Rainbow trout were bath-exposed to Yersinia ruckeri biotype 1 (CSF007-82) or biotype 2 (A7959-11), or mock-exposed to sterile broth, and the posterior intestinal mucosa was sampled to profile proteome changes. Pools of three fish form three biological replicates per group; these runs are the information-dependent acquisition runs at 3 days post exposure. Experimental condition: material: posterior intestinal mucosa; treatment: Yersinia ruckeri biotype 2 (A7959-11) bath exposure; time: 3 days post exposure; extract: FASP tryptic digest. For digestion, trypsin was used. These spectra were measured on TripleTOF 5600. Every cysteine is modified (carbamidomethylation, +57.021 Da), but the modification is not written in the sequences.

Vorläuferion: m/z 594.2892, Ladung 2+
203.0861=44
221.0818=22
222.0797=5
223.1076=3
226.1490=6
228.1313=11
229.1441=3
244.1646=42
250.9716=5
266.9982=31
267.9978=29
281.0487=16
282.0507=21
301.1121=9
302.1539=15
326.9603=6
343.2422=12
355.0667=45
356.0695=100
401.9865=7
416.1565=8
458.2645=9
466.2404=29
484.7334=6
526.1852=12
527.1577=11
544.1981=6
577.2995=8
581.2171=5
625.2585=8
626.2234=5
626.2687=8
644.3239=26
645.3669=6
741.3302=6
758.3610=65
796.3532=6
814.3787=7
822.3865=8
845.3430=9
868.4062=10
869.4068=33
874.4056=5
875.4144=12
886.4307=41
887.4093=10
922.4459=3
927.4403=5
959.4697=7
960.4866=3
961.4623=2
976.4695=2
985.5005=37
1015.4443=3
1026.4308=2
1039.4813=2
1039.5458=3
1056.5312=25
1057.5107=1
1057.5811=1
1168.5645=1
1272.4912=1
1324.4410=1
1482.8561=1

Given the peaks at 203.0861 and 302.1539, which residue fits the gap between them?
gap=99.0678; residue=valine (V); residue mass=99.0684

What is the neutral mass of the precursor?
Taking the proton mass 1.00728 off the m/z and then multiplying by 2 gives 1186.564 Da.

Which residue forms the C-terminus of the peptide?
Lysine [K].

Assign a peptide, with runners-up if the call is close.
MAVQNGEDVPK
Confidence: 0.99

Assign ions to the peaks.
b2 at 203.09, y2 at 244.16, internal NGE at 301.11, b3 at 302.15, y4 at 458.26, y9-NH3^2 at 484.73, y6 at 644.32, y7-NH3 at 741.33, y7 at 758.36, b8 at 845.34, y8-H2O at 868.41, y8-NH3 at 869.41, y8 at 886.43, y9 at 985.50, y10 at 1056.53